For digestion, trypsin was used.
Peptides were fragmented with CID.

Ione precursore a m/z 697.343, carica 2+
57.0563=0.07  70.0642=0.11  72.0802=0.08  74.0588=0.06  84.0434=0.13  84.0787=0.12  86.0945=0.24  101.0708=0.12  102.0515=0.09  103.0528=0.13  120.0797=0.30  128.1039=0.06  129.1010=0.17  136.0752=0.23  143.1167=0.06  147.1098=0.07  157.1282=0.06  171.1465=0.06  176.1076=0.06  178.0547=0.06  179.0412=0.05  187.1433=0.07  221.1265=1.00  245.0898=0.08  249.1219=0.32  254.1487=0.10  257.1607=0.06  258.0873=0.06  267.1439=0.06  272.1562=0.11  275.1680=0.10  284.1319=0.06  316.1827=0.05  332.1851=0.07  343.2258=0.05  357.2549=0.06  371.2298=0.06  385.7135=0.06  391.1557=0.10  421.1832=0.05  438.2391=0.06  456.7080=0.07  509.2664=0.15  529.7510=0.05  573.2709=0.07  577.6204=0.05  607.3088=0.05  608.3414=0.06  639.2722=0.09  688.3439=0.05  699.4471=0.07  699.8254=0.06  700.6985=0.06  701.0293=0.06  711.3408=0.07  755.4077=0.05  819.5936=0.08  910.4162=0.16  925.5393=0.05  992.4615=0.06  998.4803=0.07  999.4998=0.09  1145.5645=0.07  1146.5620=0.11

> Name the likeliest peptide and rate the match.
TFFNEFVAYQK
Confidence: very high

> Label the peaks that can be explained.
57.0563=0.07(n/a)  70.0642=0.11(n/a)  72.0802=0.08(imm V)  74.0588=0.06(a1)  84.0434=0.13(imm E-H2O)  84.0787=0.12(n/a)  86.0945=0.24(n/a)  101.0708=0.12(imm Q)  102.0515=0.09(n/a)  103.0528=0.13(n/a)  120.0797=0.30(imm F)  128.1039=0.06(n/a)  129.1010=0.17(y1-H2O)  136.0752=0.23(imm Y)  143.1167=0.06(n/a)  147.1098=0.07(y1)  157.1282=0.06(n/a)  171.1465=0.06(n/a)  176.1076=0.06(n/a)  178.0547=0.06(n/a)  179.0412=0.05(n/a)  187.1433=0.07(n/a)  221.1265=1.00(a2)  245.0898=0.08(n/a)  249.1219=0.32(b2)  254.1487=0.10(n/a)  257.1607=0.06(y2-H2O)  258.0873=0.06(n/a)  267.1439=0.06(n/a)  272.1562=0.11(n/a)  275.1680=0.10(y2)  284.1319=0.06(n/a)  316.1827=0.05(n/a)  332.1851=0.07(n/a)  343.2258=0.05(n/a)  357.2549=0.06(n/a)  371.2298=0.06(n/a)  385.7135=0.06(n/a)  391.1557=0.10(internal FNE)  421.1832=0.05(n/a)  438.2391=0.06(y3)  456.7080=0.07(n/a)  509.2664=0.15(y4)  529.7510=0.05(n/a)  573.2709=0.07(y9^2+)  577.6204=0.05(n/a)  607.3088=0.05(n/a)  608.3414=0.06(y5)  639.2722=0.09(b5)  688.3439=0.05(p-H2O^2+)  699.4471=0.07(n/a)  699.8254=0.06(n/a)  700.6985=0.06(n/a)  701.0293=0.06(n/a)  711.3408=0.07(n/a)  755.4077=0.05(y6)  819.5936=0.08(n/a)  910.4162=0.16(n/a)  925.5393=0.05(n/a)  992.4615=0.06(n/a)  998.4803=0.07(y8)  999.4998=0.09(n/a)  1145.5645=0.07(y9)  1146.5620=0.11(n/a)